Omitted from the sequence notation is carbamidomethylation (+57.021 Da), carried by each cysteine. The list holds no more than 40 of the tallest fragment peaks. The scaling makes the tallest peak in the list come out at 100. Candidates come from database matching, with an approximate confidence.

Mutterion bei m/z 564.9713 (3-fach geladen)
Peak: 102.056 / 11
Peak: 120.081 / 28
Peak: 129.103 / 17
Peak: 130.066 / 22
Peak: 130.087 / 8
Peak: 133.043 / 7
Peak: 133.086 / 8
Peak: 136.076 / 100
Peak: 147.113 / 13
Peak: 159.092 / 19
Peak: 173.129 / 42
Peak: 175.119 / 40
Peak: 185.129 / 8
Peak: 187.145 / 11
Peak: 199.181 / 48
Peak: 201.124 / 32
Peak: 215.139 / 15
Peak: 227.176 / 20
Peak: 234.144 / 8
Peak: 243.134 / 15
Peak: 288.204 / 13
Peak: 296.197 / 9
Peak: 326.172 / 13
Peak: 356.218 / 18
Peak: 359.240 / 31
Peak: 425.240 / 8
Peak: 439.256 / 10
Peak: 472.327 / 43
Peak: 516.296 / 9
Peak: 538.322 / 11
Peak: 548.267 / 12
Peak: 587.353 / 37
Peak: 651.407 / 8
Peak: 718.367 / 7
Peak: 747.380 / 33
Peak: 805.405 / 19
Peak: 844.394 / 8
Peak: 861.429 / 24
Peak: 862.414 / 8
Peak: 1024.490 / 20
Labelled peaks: 175.119 [y1 +R], 288.204 [y2 +I], 359.240 [y3 +A], 472.327 [y4 +L], 587.353 [y5 +D], 747.380 [y6 +C], 861.429 [y7 +N], 1024.490 [y8 +Y], 227.176 [b2 +LL], 356.218 [b3 +E], 844.394 [y7-NH3], 651.407 [b6-H2O], 199.181 [a2], 173.129 [int. TV-CO], 185.129 [int. LA], 187.145 [int. LT-CO], 201.124 [int. TV], 215.139 [int. LT], 243.134 [int. LE], 102.056 [imm(E)], 133.043 [imm(C(cam))], 136.076 [imm(Y)]
Suggested sequence: LLELTVYNCDLAIR (confident, 99%)
PTMs: only the fixed ones; Theoretical neutral mass: 1691.8916 Da; Share of listed intensity explained: 72%; Cleavages seen: 10 of 13; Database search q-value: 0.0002; Protein match: 73 kDa paraflagellar rod protein (PFRC, Q26789); Position in protein: 374-387; Protein's organism: Trypanosoma brucei; Measured neutral mass: 1691.892 Da; Order not shown by the fragments: L4-V6

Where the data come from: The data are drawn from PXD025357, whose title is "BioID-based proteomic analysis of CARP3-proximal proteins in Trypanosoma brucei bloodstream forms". Sampled organism(s): Trypanosoma brucei. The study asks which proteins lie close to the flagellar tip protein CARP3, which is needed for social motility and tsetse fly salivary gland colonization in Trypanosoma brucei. Sample details: material: cells; time: bloodstream form. Digestion: trypsin. The measurements were made on Q Exactive. Peaks come from MaxQuant's processed lists, in which most multiply charged fragments are given as 1+.